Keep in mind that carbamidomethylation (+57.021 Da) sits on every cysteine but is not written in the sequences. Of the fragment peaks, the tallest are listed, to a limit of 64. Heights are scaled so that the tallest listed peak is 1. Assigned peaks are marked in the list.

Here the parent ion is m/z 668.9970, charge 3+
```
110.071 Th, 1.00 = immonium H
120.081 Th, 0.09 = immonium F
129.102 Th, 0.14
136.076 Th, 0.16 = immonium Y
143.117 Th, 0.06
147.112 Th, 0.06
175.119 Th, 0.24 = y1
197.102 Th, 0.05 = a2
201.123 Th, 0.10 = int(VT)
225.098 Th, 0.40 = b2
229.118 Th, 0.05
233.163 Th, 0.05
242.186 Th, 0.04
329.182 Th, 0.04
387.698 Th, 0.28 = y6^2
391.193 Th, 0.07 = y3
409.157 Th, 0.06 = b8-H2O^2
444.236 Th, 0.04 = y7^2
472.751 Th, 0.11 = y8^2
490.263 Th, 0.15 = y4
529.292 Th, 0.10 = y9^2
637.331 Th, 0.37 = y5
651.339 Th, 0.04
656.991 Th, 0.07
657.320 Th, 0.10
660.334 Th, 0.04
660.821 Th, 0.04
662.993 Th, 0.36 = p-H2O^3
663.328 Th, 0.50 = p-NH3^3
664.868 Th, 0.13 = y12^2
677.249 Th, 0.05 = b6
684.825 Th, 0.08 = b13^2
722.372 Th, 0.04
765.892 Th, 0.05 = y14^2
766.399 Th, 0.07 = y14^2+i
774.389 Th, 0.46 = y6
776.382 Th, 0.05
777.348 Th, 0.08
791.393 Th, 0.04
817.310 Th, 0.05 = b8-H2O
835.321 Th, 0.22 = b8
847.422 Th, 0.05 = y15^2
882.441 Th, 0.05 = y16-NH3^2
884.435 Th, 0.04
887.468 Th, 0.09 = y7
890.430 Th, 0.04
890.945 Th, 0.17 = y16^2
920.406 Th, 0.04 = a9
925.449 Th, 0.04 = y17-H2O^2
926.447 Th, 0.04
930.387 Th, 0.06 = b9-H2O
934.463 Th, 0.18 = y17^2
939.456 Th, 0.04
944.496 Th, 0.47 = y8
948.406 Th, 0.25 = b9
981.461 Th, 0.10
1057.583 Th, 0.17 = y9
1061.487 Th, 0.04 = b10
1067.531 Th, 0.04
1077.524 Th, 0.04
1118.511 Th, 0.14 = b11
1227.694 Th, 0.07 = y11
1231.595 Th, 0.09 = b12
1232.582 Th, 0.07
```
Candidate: HSSYSDTGLLGIHFVTDR, probability 0.99
Mods: none
Molecular formula: C88H133N25O29
Precursor error: -0.5 ppm
Backbone bonds with an ion: 15 of 17
Precursor neutral mass: 2003.969 Da
Cleavage: one end was not made by the enzyme
Order not fixed by the main ion series: S5-D6, T16-D17

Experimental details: The sample derives from Scophthalmus maximus. Conditions of this sample: material: liver lipid droplets; time: 48 hours post-injection; treatment: PBS injection (control). Protease used: trypsin. Acquisition: HCD on Q Exactive HF.